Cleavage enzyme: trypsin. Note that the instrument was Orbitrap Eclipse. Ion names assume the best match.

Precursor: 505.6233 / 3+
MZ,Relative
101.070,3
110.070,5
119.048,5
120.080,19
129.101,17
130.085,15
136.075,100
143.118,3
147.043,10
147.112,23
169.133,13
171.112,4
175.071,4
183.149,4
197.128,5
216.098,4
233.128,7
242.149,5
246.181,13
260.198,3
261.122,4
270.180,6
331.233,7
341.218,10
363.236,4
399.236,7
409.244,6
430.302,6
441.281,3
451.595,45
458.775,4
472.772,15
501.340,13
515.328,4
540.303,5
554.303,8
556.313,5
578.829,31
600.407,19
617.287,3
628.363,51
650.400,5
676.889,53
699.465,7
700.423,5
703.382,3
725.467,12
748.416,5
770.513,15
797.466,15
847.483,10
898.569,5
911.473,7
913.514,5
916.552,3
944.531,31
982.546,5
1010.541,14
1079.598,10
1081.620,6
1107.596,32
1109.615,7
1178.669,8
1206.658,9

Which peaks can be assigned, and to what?
y1 at 147.112; y2 at 260.198; y3 at 331.233; y4 at 430.302; y5 at 501.340; y6 at 600.407; y8 at 770.513; y9 at 898.569; b2 at 175.071; b6 at 617.287; y1-H2O at 129.101; y1-NH3 at 130.085; immonium Q at 101.070

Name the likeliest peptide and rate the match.
SSSQNLQAVVAVAIK - very high

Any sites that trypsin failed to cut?
No missed cleavages.

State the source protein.
Clathrin heavy chain (TGME49_290950, S8G8J0), residues 704 to 718.

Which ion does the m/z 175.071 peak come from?
Peak m/z 175.071 -> b2: the first 2 residues (SS), charge 1+.